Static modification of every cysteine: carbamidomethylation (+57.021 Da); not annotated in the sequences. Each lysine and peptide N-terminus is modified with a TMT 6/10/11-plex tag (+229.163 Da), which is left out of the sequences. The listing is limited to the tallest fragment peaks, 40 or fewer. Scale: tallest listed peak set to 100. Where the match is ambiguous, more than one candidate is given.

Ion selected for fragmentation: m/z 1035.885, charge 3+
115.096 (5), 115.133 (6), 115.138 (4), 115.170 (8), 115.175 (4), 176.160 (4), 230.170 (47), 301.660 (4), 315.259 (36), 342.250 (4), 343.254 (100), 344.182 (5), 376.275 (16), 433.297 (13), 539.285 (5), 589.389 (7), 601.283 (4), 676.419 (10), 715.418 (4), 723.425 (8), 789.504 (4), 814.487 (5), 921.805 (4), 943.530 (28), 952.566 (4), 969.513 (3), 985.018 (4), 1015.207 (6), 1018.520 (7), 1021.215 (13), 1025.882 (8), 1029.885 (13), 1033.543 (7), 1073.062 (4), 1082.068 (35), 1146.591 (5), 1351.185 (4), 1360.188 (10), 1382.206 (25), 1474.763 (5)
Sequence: IPSSTVEPPPPVVAGLESEYISGVGK plus a calcium ion in place of two protons (+37.947 Da), site not determined
Probability: 0.40
Observed mass: 3104.633 Da
Fragment annotation: b1 (343.254); cleaved tag (230.170); a1 (315.259); y19 2+ (1082.068); b7 (943.530); y25 2+ (1382.206); y1 (376.275); parent-H2O 3+ (1029.885); y2 (433.297); y5 (676.419); y4 (589.389); y18 2+ (1033.543); y20 2+ (1146.591); b6 (814.487); b5 (715.418); y6 (789.504); y25 3+ (921.805); internal-PSSTVE (601.283); y7 (952.566); y17 2+ (985.018); y19-H2O 2+ (1073.062)

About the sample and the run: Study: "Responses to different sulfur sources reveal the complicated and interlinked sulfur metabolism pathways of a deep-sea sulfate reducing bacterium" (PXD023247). The sample material stems from Oceanidesulfovibrio marinus. Sample details: run type: fraction series; strain: CS1; material: cells. Cleaved with trypsin. Mass spectrometer: Q Exactive Plus. Fragmentation method: HCD.